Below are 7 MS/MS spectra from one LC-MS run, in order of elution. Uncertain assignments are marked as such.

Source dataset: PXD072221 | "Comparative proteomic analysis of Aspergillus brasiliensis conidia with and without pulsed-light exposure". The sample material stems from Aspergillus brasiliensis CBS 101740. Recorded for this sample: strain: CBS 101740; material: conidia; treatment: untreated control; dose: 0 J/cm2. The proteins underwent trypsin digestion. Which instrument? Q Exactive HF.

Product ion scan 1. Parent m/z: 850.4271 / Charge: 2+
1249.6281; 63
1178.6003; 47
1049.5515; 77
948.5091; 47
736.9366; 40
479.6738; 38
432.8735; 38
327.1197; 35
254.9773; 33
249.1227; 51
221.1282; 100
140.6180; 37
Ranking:
#1 TFTTAETTTNANTAKK (strong, 90%)
Precursor error: -1.6 ppm
Explained intensity: 64%
Protein: Glucose-6-phosphate isomerase (ASPBRDRAFT_43188, A0A1L9UJF7)
Organism: Aspergillus brasiliensis
Peak identities:
1249.6281; 63 "y12"
1178.6003; 47 "y11"
1049.5515; 77 "y10"
948.5091; 47 "y9"
736.9366; 40 "unassigned"
479.6738; 38 "unassigned"
432.8735; 38 "unassigned"
327.1197; 35 "unassigned"
254.9773; 33 "unassigned"
249.1227; 51 "b2"
221.1282; 100 "a2"
140.6180; 37 "unassigned"

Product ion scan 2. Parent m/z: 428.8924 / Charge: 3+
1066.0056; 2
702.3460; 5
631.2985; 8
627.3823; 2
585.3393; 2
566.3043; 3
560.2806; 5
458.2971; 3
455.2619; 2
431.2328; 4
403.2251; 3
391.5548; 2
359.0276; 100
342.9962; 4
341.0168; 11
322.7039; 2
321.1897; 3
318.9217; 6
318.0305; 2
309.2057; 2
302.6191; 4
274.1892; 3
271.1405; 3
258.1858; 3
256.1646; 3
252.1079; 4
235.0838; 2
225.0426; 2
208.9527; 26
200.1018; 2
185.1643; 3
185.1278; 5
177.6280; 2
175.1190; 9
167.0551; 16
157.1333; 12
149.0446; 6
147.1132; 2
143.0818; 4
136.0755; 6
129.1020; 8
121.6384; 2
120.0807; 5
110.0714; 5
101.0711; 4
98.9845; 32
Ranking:
#1 AIAAQQAAEQQR (strong, 90%)
Precursor error: -2.2 ppm
Explained intensity: 15%
Protein: 40S ribosomal protein S3 (ASPBRDRAFT_155391, A0A1L9UFR2)
Organism: Aspergillus brasiliensis
Peak identities:
1066.0056; 2 "unassigned"
702.3460; 5 "y6"
631.2985; 8 "unassigned"
627.3823; 2 "unassigned"
585.3393; 2 "unassigned"
566.3043; 3 "b6-17"
560.2806; 5 "y4"
458.2971; 3 "unassigned"
455.2619; 2 "b5"
431.2328; 4 "y3"
403.2251; 3 "unassigned"
391.5548; 2 "unassigned"
359.0276; 100 "unassigned"
342.9962; 4 "unassigned"
341.0168; 11 "unassigned"
322.7039; 2 "unassigned"
321.1897; 3 "unassigned"
318.9217; 6 "unassigned"
318.0305; 2 "unassigned"
309.2057; 2 "unassigned"
302.6191; 4 "unassigned"
274.1892; 3 "unassigned"
271.1405; 3 "unassigned"
258.1858; 3 "unassigned"
256.1646; 3 "b3"
252.1079; 4 "unassigned"
235.0838; 2 "unassigned"
225.0426; 2 "unassigned"
208.9527; 26 "unassigned"
200.1018; 2 "unassigned"
185.1643; 3 "unassigned"
185.1278; 5 "b2"
177.6280; 2 "unassigned"
175.1190; 9 "y1"
167.0551; 16 "unassigned"
157.1333; 12 "a2"
149.0446; 6 "unassigned"
147.1132; 2 "unassigned"
143.0818; 4 "unassigned"
136.0755; 6 "unassigned"
129.1020; 8 "unassigned"
121.6384; 2 "unassigned"
120.0807; 5 "unassigned"
110.0714; 5 "unassigned"
101.0711; 4 "Q immonium"
98.9845; 32 "unassigned"

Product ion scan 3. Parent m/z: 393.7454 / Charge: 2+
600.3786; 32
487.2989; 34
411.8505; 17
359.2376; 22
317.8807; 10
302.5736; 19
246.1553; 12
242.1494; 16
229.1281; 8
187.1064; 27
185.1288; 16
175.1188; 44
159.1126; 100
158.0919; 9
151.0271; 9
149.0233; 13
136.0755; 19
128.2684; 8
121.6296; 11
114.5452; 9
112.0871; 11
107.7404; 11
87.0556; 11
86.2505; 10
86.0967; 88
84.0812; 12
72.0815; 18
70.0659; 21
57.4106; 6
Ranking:
#1 SVIQIAR (very strong, 99%)
Precursor error: +0.4 ppm
Explained intensity: 70%
Protein: glutamine--tRNA ligase (ASPBRDRAFT_46616, A0A1L9UA31)
Organism: Aspergillus brasiliensis
Peak identities:
600.3786; 32 "y5"
487.2989; 34 "y4"
411.8505; 17 "unassigned"
359.2376; 22 "y3"
317.8807; 10 "unassigned"
302.5736; 19 "unassigned"
246.1553; 12 "y2"
242.1494; 16 "IQ internal"
229.1281; 8 "y2-17"
187.1064; 27 "b2"
185.1288; 16 "IA internal"
175.1188; 44 "y1"
159.1126; 100 "a2"
158.0919; 9 "y1-17"
151.0271; 9 "unassigned"
149.0233; 13 "unassigned"
136.0755; 19 "unassigned"
128.2684; 8 "unassigned"
121.6296; 11 "unassigned"
114.5452; 9 "unassigned"
112.0871; 11 "R-17 immonium"
107.7404; 11 "unassigned"
87.0556; 11 "unassigned"
86.2505; 10 "unassigned"
86.0967; 88 "L/I immonium"
84.0812; 12 "unassigned"
72.0815; 18 "V immonium"
70.0659; 21 "unassigned"
57.4106; 6 "unassigned"

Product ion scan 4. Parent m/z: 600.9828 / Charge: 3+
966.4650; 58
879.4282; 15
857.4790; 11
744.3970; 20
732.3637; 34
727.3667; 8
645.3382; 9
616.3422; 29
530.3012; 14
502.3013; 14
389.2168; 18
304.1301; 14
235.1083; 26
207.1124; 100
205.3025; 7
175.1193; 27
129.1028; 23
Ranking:
#1 M[+15.9949]PQKLDSQLQNIVDR (strong, 90%)
Precursor error: +3.7 ppm
Explained intensity: 30%
Protein: Uncharacterized protein (ASPBRDRAFT_341015, A0A1L9U753)
Organism: Aspergillus brasiliensis
Peak identities:
966.4650; 58 "unassigned"
879.4282; 15 "unassigned"
857.4790; 11 "y7"
744.3970; 20 "y6"
732.3637; 34 "unassigned"
727.3667; 8 "y6-17"
645.3382; 9 "unassigned"
616.3422; 29 "y5"
530.3012; 14 "unassigned"
502.3013; 14 "y4"
389.2168; 18 "y3"
304.1301; 14 "unassigned"
235.1083; 26 "unassigned"
207.1124; 100 "unassigned"
205.3025; 7 "unassigned"
175.1193; 27 "y1"
129.1028; 23 "unassigned"
Looks chimeric with: SFSFSDVQQR, 2+, precursor 600.79. Ions: b2 235.1083, y4 530.3012, y6 732.3637, y7 879.4282, y8 966.4650

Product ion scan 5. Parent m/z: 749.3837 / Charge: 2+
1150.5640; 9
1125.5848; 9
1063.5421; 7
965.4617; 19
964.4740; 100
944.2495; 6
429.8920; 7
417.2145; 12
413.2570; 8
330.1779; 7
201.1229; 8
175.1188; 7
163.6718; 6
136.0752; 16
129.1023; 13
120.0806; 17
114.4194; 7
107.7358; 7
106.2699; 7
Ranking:
#1 FSLSVPLESYEAR (strong, 90%)
Precursor error: +1.2 ppm
Explained intensity: 67%
Protein: PhoD-like phosphatase domain-containing protein (ASPBRDRAFT_54107, A0A1L9UR14)
Organism: Aspergillus brasiliensis
Peak identities:
1150.5640; 9 "y10"
1125.5848; 9 "unassigned"
1063.5421; 7 "y9"
965.4617; 19 "unassigned"
964.4740; 100 "y8"
944.2495; 6 "unassigned"
429.8920; 7 "unassigned"
417.2145; 12 "b4-18"
413.2570; 8 "unassigned"
330.1779; 7 "b3-18"
201.1229; 8 "SL internal"
175.1188; 7 "y1"
163.6718; 6 "unassigned"
136.0752; 16 "Y immonium"
129.1023; 13 "unassigned"
120.0806; 17 "F immonium"
114.4194; 7 "unassigned"
107.7358; 7 "unassigned"
106.2699; 7 "unassigned"

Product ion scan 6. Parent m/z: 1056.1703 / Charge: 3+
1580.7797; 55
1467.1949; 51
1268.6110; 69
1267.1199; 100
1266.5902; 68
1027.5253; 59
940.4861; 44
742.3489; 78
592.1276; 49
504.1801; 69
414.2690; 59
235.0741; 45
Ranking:
#1 SM[+15.9949]GTEISQEDLEHIQALAEQVVGFAEYR (weak, 60%)
Peak identities:
1580.7797; 55 "unassigned"
1467.1949; 51 "unassigned"
1268.6110; 69 "y11"
1267.1199; 100 "unassigned"
1266.5902; 68 "unassigned"
1027.5253; 59 "unassigned"
940.4861; 44 "y8"
742.3489; 78 "y6"
592.1276; 49 "unassigned"
504.1801; 69 "unassigned"
414.2690; 59 "unassigned"
235.0741; 45 "b2"

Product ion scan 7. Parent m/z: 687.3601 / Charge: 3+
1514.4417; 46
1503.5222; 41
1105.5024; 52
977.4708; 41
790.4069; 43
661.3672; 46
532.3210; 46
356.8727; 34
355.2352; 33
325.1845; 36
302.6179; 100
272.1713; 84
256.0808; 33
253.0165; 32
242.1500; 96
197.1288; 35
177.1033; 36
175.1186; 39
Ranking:
#1 GAIIPVQYLEDAEEFLPR (strong, 90%)
Precursor error: -2.0 ppm
Explained intensity: 58%
Protein: Uncharacterized protein (ASPBRDRAFT_341015, A0A1L9U753)
Organism: Aspergillus brasiliensis
Peak identities:
1514.4417; 46 "unassigned"
1503.5222; 41 "unassigned"
1105.5024; 52 "y9"
977.4708; 41 "unassigned"
790.4069; 43 "y6"
661.3672; 46 "y5"
532.3210; 46 "y4"
356.8727; 34 "unassigned"
355.2352; 33 "b4"
325.1845; 36 "PVQ internal"
302.6179; 100 "unassigned"
272.1713; 84 "y2"
256.0808; 33 "unassigned"
253.0165; 32 "unassigned"
242.1500; 96 "b3"
197.1288; 35 "PV internal"
177.1033; 36 "unassigned"
175.1186; 39 "y1"